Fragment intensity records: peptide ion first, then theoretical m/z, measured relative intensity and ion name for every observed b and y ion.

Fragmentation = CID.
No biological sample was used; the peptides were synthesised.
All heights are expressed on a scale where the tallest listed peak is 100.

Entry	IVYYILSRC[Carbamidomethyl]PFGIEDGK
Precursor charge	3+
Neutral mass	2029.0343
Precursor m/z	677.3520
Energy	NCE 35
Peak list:
- 633.301 (100) y11++
- 633.339 (100) b10++
- 862.430 (86) y8
- 827.917 (80) y14++
- 689.843 (73) y12++
- 746.385 (67) y13++
- 1022.461 (57) y9
- 589.785 (48) y10++
- 765.378 (41) y7
- 765.455 (41) b6
- 504.797 (33) b8++
- 618.309 (31) y6
- 431.719 (29) y8++
- 652.370 (27) b5
- 1008.588 (27) b8
- 539.286 (26) b4
- 584.813 (22) b9++
- 511.734 (19) y9++
- 1168.618 (17) b9
- 213.160 (15) b2
- 448.204 (14) y4
- 376.223 (11) b3
- 852.487 (9) b7
- 735.384 (9) b12++
- 958.982 (8) y16++
- 561.288 (6) y5
- 856.447 (5) b14++
- 913.961 (3) b15++
- 319.161 (3) y3
- 942.472 (2) b16++
- 204.134 (2) y2
- 383.193 (1) y7++
- 1412.740 (1) b11
- 281.148 (1) y5++
- 1178.562 (1) y10
- 1265.671 (1) b10
//

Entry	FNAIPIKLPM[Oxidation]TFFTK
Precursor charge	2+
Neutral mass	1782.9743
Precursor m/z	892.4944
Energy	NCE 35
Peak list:
- 1338.749 (100) y11
- 669.878 (27) y11++
- 333.156 (20) b3
- 1000.517 (15) y8
- 1128.612 (8) y9
- 446.240 (7) b4
- 262.119 (6) b2
- 726.420 (5) y12++
- 819.442 (4) b14++
- 818.960 (3) y14++
- 1536.828 (3) b13
- 1241.696 (3) y10
- 761.939 (2) y13++
- 897.556 (2) b8
- 395.229 (2) y3
- 564.810 (2) y9++
- 1637.876 (2) b14
- 656.377 (2) b6
- 784.472 (2) b7
- 542.297 (2) y4
- 643.345 (2) y5
- 1389.760 (2) b12
- 790.380 (1) y6
- 543.293 (1) b5
- 1242.692 (1) b11
- 768.918 (1) b13++
- 1451.833 (1) y12
- 994.608 (1) b9
- 1522.870 (1) y13
- 695.384 (1) b12++
- 444.220 (1) y7++
- 1141.644 (1) b10
- 621.352 (1) y10++
- 621.849 (1) b11++
- 449.281 (1) b8++
- 887.433 (1) y7
- 571.326 (1) b10++
- 1636.913 (1) y14
//

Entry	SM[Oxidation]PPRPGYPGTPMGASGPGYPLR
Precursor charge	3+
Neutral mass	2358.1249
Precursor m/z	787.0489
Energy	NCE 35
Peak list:
- 1063.036 (100) y21++
- 601.803 (80) y12++
- 729.364 (40) y15++
- 759.415 (39) y7
- 1157.541 (38) b11
- 757.350 (35) b15++
- 702.393 (33) y6
- 829.377 (32) b17++
- 693.321 (27) b13++
- 846.447 (26) y8
- 800.866 (25) b16++
- 902.419 (24) b8
- 974.505 (22) y10
- 1202.599 (20) y12
- 579.274 (19) b11++
- 385.256 (18) y3
- 721.831 (9) b14++
- 917.484 (8) y9
- 1093.014 (8) b22++
- 1105.546 (7) y11
- 548.319 (7) y4
- 627.800 (6) b12++
- 605.341 (6) y5
- 652.327 (6) y13++
- 585.281 (5) b5
- 1014.510 (4) y20++
- 351.700 (3) y6++
- 906.414 (3) b19++
- 487.756 (3) y10++
- 500.239 (2) b9++
- 965.983 (2) y19++
- 235.075 (2) b2
- 528.750 (2) b10++
- 739.356 (2) b7
- 810.896 (2) y16++
- 877.903 (2) b18++
- 1056.493 (2) b10
- 682.334 (1) b6
- 1385.634 (1) b13
- 839.406 (1) y17++
- 1457.721 (1) y15
- 274.663 (1) y4++
- 999.472 (1) b9
- 288.203 (1) y2
- 451.713 (1) b8++
- 459.246 (1) y9++
- 1360.668 (1) y14
- 1254.594 (1) b12
- 370.181 (1) b7++
- 423.727 (1) y8++
- 1303.646 (1) y13
- 332.127 (1) b3
- 1513.693 (1) b15
- 303.174 (1) y5++
- 429.180 (1) b4
- 341.671 (1) b6++
- 1657.746 (1) b17
- 1600.725 (1) b16
- 293.144 (1) b5++
- 1442.656 (1) b14
- 1136.554 (1) y22++
//

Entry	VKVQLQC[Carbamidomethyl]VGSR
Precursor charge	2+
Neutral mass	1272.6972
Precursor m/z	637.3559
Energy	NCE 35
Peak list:
- 1046.541 (100) y9
- 947.473 (72) y8
- 706.330 (50) y6
- 587.822 (48) y10++
- 819.414 (45) y7
- 578.271 (26) y5
- 568.382 (15) b5
- 327.239 (14) b3
- 319.172 (13) y3
- 696.440 (13) b6
- 955.539 (12) b8
- 550.300 (12) b10++
- 228.171 (11) b2
- 418.241 (11) y4
- 262.151 (7) y2
- 1099.593 (6) b10
- 1012.561 (5) b9
- 455.298 (3) b4
- 410.211 (2) y7++
- 428.739 (2) b7++
- 856.471 (2) b7
- 478.273 (1) b8++
- 474.240 (1) y8++
- 1174.636 (1) y10
//

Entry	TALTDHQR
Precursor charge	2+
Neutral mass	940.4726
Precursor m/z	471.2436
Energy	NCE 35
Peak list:
- 385.201 (100) y6++
- 656.311 (65) y5
- 440.236 (35) y3
- 769.395 (30) y6
- 420.720 (27) y7++
- 555.263 (22) y4
- 173.092 (17) b2
- 303.178 (17) y2
- 328.659 (12) y5++
- 639.310 (12) b6
- 286.176 (10) b3
- 175.119 (10) y1
- 387.224 (9) b4
- 384.188 (8) b7++
- 767.368 (6) b7
- 502.251 (6) b5
- 278.135 (1) y4++
- 840.432 (1) y7
//

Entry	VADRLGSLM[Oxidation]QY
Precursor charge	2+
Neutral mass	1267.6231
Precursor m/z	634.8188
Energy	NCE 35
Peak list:
- 544.282 (100) b10++
- 612.346 (34) b6
- 812.462 (26) b8
- 959.498 (23) b9
- 555.325 (17) b5
- 457.175 (17) y3
- 480.253 (12) b9++
- 442.241 (11) b4
- 699.378 (8) b7
- 714.313 (8) y6
- 570.259 (8) y4
- 585.285 (7) y10++
- 827.397 (7) y7
- 310.140 (7) y2
- 549.766 (6) y9++
- 657.291 (5) y5
- 1087.556 (5) b10
- 1098.525 (5) y9
- 182.081 (1) y1
- 286.140 (1) b3
- 983.498 (1) y8
- 278.166 (1) b5++
- 1169.562 (1) y10
- 350.193 (1) b7++
//

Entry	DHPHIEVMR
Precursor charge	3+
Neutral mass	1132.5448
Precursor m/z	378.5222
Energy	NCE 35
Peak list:
- 441.237 (100) y7++
- 253.093 (30) b2
- 324.181 (19) y5++
- 534.270 (18) y4
- 405.228 (18) y3
- 487.205 (16) b4
- 365.169 (12) b6++
- 350.146 (11) b3
- 300.648 (6) b5++
- 647.354 (5) y5
- 392.710 (5) y6++
- 175.119 (5) y1
- 509.766 (4) y8++
- 244.106 (4) b4++
- 306.159 (4) y2
- 480.224 (3) b8++
- 203.118 (1) y3++
- 414.704 (1) b7++
- 600.289 (1) b5
- 784.413 (1) y6
- 127.050 (1) b2++
- 729.331 (1) b6
- 828.400 (1) b7
//